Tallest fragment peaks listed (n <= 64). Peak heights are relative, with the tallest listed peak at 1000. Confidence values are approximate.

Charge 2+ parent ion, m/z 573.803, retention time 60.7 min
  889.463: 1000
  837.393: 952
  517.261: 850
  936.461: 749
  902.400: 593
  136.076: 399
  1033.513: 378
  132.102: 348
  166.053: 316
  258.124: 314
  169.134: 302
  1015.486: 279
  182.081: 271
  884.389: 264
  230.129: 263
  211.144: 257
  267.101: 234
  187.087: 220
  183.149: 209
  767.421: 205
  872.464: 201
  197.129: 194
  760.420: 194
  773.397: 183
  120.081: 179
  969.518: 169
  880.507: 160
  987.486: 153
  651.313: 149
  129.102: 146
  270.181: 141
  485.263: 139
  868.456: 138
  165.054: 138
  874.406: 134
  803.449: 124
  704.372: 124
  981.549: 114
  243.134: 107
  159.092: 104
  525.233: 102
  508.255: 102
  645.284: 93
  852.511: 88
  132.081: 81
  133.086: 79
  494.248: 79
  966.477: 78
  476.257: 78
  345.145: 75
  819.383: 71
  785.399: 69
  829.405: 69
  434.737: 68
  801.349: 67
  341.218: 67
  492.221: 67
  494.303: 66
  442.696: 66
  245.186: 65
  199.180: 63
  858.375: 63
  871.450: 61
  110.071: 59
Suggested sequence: LPVWREVTM(+15.99)
Estimated confidence: 99%
Close rivals: none
Modified residues: oxidation on M9
Monoisotopic mass: 1145.5903 Da
Intensity explained: 43%
Cleavages seen: 6 of 8
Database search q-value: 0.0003
Source protein: Protein tweety homolog 2 (TTYH2, Q9BSA4)
Residues: 188-196
Organism: Homo sapiens
Precursor neutral mass: 1145.591 Da
Assigned peaks:
m/z 159.092: imm W
m/z 166.053: y1
m/z 183.149: a2
m/z 211.144: b2
m/z 267.101: y2
m/z 485.263: y8-CH4SO++
m/z 508.255: y8-H2O++
m/z 517.261: y8++
m/z 651.313: y5
m/z 767.421: internal PVWREV
m/z 773.397: y6-CH4SO
m/z 819.383: y6-H2O
m/z 837.393: y6
m/z 852.511: a7
m/z 872.464: y7-CH4SO
m/z 880.507: b7
m/z 936.461: y7
m/z 969.518: y8-CH4SO
m/z 981.549: b8
m/z 1033.513: y8

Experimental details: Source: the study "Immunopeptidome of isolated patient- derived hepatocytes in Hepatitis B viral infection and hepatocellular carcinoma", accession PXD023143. The sample was obtained from Homo sapiens. Sample details: extract: HLA-I bound peptides (immunoprecipitation). The peptides were analyzed without enzymatic digestion. Fragment spectra were generated by HCD and measured on Orbitrap Fusion Lumos.